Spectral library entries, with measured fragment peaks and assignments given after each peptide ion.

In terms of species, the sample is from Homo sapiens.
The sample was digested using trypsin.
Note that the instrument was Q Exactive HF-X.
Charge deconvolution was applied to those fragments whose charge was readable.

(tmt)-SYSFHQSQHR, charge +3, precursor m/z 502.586
101.071 , 41 <immonium Q>
102.055 , 22
110.072 , 1000 <immonium H>
112.087 , 59 <immonium R-NH3>
115.087 , 29
120.081 , 208 <immonium F>
136.076 , 38 <immonium Y>
149.045 , 151
155.093 , 38
158.093 , 46 <y1-NH3>
167.056 , 249
175.120 , 394 <y1>
198.982 , 19
201.087 , 15
212.104 , 15
214.752 , 106
214.761 , 77
230.171 , 235 <cleaved tag>
239.096 , 58
249.099 , 27
252.146 , 52
266.125 , 33 <HQ internal>
281.052 , 70
295.152 , 47 <y2-NH3>
299.063 , 466
312.179 , 92 <y2>
317.204 , 94 <b1>
335.194 , 17
335.696 , 23
341.019 , 23
344.963 , 15
344.977 , 159
359.030 , 80
379.179 , 25
386.216 , 130
415.038 , 77
415.775 , 41
426.218 , 28 <b5 2+>
452.271 , 29 <a2>
473.284 , 25
480.266 , 134 <b2>
484.304 , 46
510.243 , 24 <y4-NH3>
526.685 , 16
527.271 , 137 <y4>
539.306 , 82 <a3>
547.603 , 16
549.288 , 73 <b3-H2O>
567.299 , 358 <b3>
578.270 , 24
603.265 , 17
621.275 , 17
637.317 , 34 <y5-H2O>
638.302 , 53 <y5-NH3>
655.330 , 187 <y5>
668.361 , 31
686.373 , 153 <a4>
696.359 , 38 <b4-H2O>
714.369 , 201 <b4>
792.387 , 39 <y6>
856.424 , 16
933.372 , 15
1087.243 , 15
1119.612 , 97
ID confidence: very strong, 99%

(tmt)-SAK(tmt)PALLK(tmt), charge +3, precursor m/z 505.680
102.055 , 41
110.072 , 246
112.087 , 48
120.081 , 69
133.043 , 50
136.076 , 100
158.093 , 66
169.098 , 43
173.150 , 78
175.120 , 261
176.160 , 48
186.154 , 60
188.160 , 75
214.576 , 42
230.171 , 1000 <cleaved tag>
245.129 , 40
248.182 , 56
262.152 , 76
282.182 , 37 <PAL internal>
289.209 , 112 <a1>
313.245 , 35
317.203 , 223 <b1>
318.122 , 73
343.255 , 55
376.277 , 353 <y1>
388.241 , 74 <b2>
405.267 , 61
456.339 , 45
460.279 , 51
489.361 , 138 <y2>
533.331 , 43
561.325 , 188
588.372 , 91
590.383 , 43
591.381 , 55
602.446 , 76 <y3>
647.418 , 32
673.483 , 47 <y4>
676.416 , 34
694.359 , 68
717.504 , 172 <a3>
745.500 , 187 <b3>
770.536 , 354 <y5>
781.391 , 37
852.425 , 53
853.426 , 174
855.433 , 179
885.596 , 65 <a5>
913.590 , 205 <b5>
998.680 , 118 <a6>
1010.554 , 694
1026.674 , 166 <b6>
1127.796 , 50 <y6>
1130.744 , 36
1139.758 , 104 <b7>
1157.771 , 48
1198.832 , 47 <y7>
1200.775 , 143
1204.797 , 48
1206.791 , 92
1285.865 , 139
1341.893 , 38
1357.903 , 952
1360.911 , 443
ID confidence: very strong, 99%

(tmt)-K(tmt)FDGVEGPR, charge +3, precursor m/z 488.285
102.055 , 39 <immonium E>
110.071 , 37
112.087 , 62 <immonium R-NH3>
115.087 , 38
116.071 , 36
120.081 , 57 <immonium F>
140.082 , 32
155.126 , 27
158.093 , 97 <y1-NH3>
173.150 , 39
175.119 , 257 <y1>
186.153 , 41
188.160 , 35
215.114 , 30
230.171 , 491 <cleaved tag>
247.197 , 28
248.182 , 26
255.146 , 106 <y2-NH3>
262.152 , 172
273.213 , 34
301.208 , 108
312.167 , 93 <y3-NH3>
329.194 , 269 <y3>
349.245 , 39
358.229 , 51
373.249 , 73
376.277 , 57
389.273 , 48
416.291 , 76
424.737 , 270
430.303 , 29
456.736 , 47
467.294 , 27
473.329 , 24
553.835 , 43
559.434 , 100 <a1>
586.356 , 46
587.429 , 46 <b1>
614.327 , 232 <y6>
692.397 , 38
694.404 , 58
706.502 , 34 <a2>
715.398 , 54
729.353 , 28 <y7>
819.418 , 61
821.426 , 28
822.425 , 29
849.525 , 308 <b3>
876.422 , 52 <y8>
906.546 , 178 <b4>
975.541 , 1000
977.620 , 228 <a5>
1005.615 , 118 <b5>
1134.658 , 150 <b6>
1148.594 , 70
1152.615 , 37
1153.602 , 52
1191.680 , 105 <b7>
1233.682 , 50
1288.698 , 40
1304.716 , 196
1307.726 , 382
1591.992 , 30
1794.087 , 41
ID confidence: very strong, 99%

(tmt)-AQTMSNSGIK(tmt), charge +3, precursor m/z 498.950
101.071 , 27 <immonium Q>
102.055 , 57
104.053 , 219 <immonium M>
110.072 , 77
112.087 , 27
120.081 , 27
136.076 , 43
143.118 , 44
157.061 , 46
158.093 , 51
159.092 , 27
173.150 , 23
175.120 , 170
184.072 , 42 <SN-H2O internal>
202.083 , 84 <SN internal>
214.636 , 27
214.937 , 24
226.083 , 32
230.171 , 472 <cleaved tag>
234.145 , 24
242.658 , 42
245.125 , 24
248.182 , 33
251.663 , 24
271.105 , 23
273.213 , 45 <a1>
301.209 , 186 <b1>
318.235 , 43
359.249 , 30 <y1-NH3>
376.277 , 1000 <y1>
390.211 , 61
401.273 , 37 <a2>
429.267 , 411 <b2>
486.289 , 64
489.284 , 34
489.361 , 192 <y2>
502.320 , 147 <a3>
509.266 , 28
512.305 , 181 <b3-H2O>
529.331 , 28
530.315 , 645 <b3>
546.383 , 327 <y3>
633.361 , 66 <a4>
633.415 , 148 <y4>
637.305 , 28
638.304 , 29
640.334 , 32
643.344 , 24 <b4-H2O>
661.356 , 187 <b4>
720.393 , 41 <a5>
730.378 , 78 <b5-H2O>
747.459 , 29 <y5>
748.388 , 110 <b5>
751.393 , 27
817.464 , 32 <y6-NH3>
834.491 , 27 <y6>
839.416 , 93
862.432 , 46 <b6>
931.451 , 30 <b7-H2O>
961.466 , 23
989.460 , 30 <b8-NH3>
1045.550 , 118
1404.722 , 25
1494.819 , 74
ID confidence: very strong, 99%

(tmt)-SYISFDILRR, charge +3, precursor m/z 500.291
101.071 , 70
110.072 , 45
112.087 , 85 <immonium R-NH3>
119.049 , 46
120.081 , 397 <immonium F>
136.076 , 922 <immonium Y>
157.109 , 30 <y1-H2O>
158.093 , 30 <y1-NH3>
175.119 , 452 <y1>
201.124 , 50 <IS internal>
207.114 , 63 <SF-CO internal>
214.164 , 37
221.093 , 33
223.108 , 34
230.171 , 338 <cleaved tag>
235.108 , 31 <SF internal>
243.666 , 56
244.158 , 79
249.160 , 54
253.165 , 64
288.203 , 35
297.168 , 31
314.194 , 39 <y2-NH3>
317.203 , 198 <b1>
349.245 , 33
350.135 , 52 <SFD internal>
376.277 , 333
377.240 , 92
383.274 , 38
401.286 , 80
427.279 , 149 <y3-NH3>
444.305 , 37 <y3>
452.272 , 120 <a2>
462.256 , 33 <b2-H2O>
476.308 , 55
480.267 , 487 <b2>
487.309 , 111
504.336 , 169
540.363 , 151 <y4-NH3>
557.390 , 588 <y4>
565.356 , 77 <a3>
575.372 , 50
591.338 , 1000
632.395 , 157
655.390 , 134 <y5-NH3>
663.382 , 35
671.879 , 59
672.417 , 38 <y5>
676.424 , 42
680.384 , 159 <b4>
704.420 , 284
732.406 , 29
750.416 , 31
802.459 , 39 <y6-NH3>
846.485 , 37
889.492 , 100 <y7-NH3>
906.519 , 75 <y7>
924.508 , 42
942.481 , 158 <b6>
1019.602 , 30 <y8>
1323.738 , 79
1340.731 , 37
1343.747 , 89
1498.862 , 378 <prec>
ID confidence: very strong, 99%